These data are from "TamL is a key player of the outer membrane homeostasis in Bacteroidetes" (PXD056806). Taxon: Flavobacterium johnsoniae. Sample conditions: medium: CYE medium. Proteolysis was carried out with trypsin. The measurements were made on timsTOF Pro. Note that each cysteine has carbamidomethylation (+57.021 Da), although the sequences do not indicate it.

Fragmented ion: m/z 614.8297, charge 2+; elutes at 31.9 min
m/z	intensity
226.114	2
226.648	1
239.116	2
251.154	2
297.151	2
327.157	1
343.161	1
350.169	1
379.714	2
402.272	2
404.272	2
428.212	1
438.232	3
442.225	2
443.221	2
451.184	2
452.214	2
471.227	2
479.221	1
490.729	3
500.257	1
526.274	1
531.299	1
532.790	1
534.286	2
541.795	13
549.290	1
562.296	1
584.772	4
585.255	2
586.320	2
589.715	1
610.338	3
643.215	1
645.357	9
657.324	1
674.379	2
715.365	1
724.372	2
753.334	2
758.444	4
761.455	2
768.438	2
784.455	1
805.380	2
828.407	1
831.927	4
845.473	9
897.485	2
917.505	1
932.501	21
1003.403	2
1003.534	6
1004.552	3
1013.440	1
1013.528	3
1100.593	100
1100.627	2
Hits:
* GAPASSINEAIAK	almost certain
Error: -0.9 ppm
Explained intensity: 69%
Bonds covered: 8 of 12
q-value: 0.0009
Protein match: DUF4199 domain-containing protein (SAMN05444388_10391, A0A1M5KIG0)
Species: Flavobacterium johnsoniae
Termini: one end was not made by the enzyme
Annotated peaks: 226.114 -> b3 | 297.151 -> b4 | 343.161 -> internal PASS | 402.272 -> y4 | 428.212 -> internal INEA | 443.221 -> a6 | 471.227 -> b6 | 541.795 -> y11-H2O++ | 586.320 -> y12++ | 645.357 -> y6 | 758.444 -> y7 | 845.473 -> y8 | 932.501 -> y9 | 1003.534 -> y10 | 1100.593 -> y11